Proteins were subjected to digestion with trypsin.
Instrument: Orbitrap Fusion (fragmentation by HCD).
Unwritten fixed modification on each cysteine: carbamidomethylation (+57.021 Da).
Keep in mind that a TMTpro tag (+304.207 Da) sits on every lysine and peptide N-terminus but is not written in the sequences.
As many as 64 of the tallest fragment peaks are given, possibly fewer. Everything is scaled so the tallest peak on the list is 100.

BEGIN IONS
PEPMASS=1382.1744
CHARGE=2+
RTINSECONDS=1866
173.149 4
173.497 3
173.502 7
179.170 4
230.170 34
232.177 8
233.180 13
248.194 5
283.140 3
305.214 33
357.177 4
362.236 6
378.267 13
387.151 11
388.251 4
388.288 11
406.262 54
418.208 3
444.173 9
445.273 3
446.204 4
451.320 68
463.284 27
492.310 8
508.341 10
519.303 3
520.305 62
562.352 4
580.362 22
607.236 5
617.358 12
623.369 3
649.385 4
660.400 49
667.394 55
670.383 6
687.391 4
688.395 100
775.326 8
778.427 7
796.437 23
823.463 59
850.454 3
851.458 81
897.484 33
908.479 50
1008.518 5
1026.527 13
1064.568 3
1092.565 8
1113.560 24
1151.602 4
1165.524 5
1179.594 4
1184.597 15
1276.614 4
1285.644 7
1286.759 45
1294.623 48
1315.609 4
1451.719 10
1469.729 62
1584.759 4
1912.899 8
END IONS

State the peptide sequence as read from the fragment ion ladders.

Charge 2+ and m/z 1382.1744 put the neutral mass of the precursor at 2762.334 Da.

From a start of water plus a proton (19.018), the y ions read from the C-terminal end:
y1 451.320: +432.302 = K(+304.21)
y2 580.362: +129.042 = E
y3 667.394: +87.032 = S
y4 796.437: +129.043 = E
y5 897.484: +101.047 = T
y6 1026.527: +129.043 = E
y7 1113.560: +87.033 = S
y8 1184.597: +71.037 = A
y9 1285.644: +101.047 = T
y11 1469.729: +184.085 = a gap, perhaps P + S
y12 1584.759: +115.030 = D
y? 1912.899: +328.140 = residues not identified by this step
Delta mass, final y ion to intact peptide (MH+): 850.44 = residues not identified by this step

b ions read from the N-terminal end; the starting point is a proton (1.007):
b1 406.262: +405.255 = T with the terminal +304.21
b2 463.284: +57.022 = G
b3 520.305: +57.021 = G
b4 617.358: +97.053 = P
b5 688.395: +71.037 = A
b6 851.458: +163.063 = Y
b7 908.479: +57.021 = G
b9 1092.565: +184.086 = a gap, perhaps P + S
b10 1179.594: +87.029 = S
b11 1294.623: +115.029 = D

Partial sequence: TGGPAYG<gap 184.086>SD<gap 184.085>TASETESEK.

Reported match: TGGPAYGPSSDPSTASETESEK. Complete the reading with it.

184.086: PS, 184.085 by calculation
184.085: PS, 184.085 by calculation
Its calculated mass is 2762.338 Da, and the precursor gives 2762.334.

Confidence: 99%
Annotation:
* 688.40 = b5
* 851.46 = b6
* 451.32 = y1
* 520.31 = b3
* 1469.73 = y11
* 823.46 = a6
* 667.39 = y3
* 406.26 = b1
* 908.48 = b7
* 660.40 = a5
* 1294.62 = b11
* 305.21 = intact tag
* 897.48 = y5
* 463.28 = b2
* 1113.56 = y7
* 796.44 = y4
* 580.36 = y2
* 1184.60 = y8
* 378.27 = a1
* 1026.53 = y6
* 617.36 = b4
* 387.15 = PSSD internal
* 1451.72 = y11-18
* 492.31 = a3
* 1912.90 = y16
* 1092.57 = b9
* 1285.64 = y9
* 778.43 = y4-18
* 670.38 = b5-18
* 1008.52 = y6-18
* 1179.59 = b10
* 562.35 = y2-18
* 357.18 = PSTA internal
* 1276.61 = b11-18
* 649.39 = y3-18
* 1151.60 = a10
* 1584.76 = y12
* 445.27 = b2-18
* 1064.57 = a9
* 283.14 = GGPA internal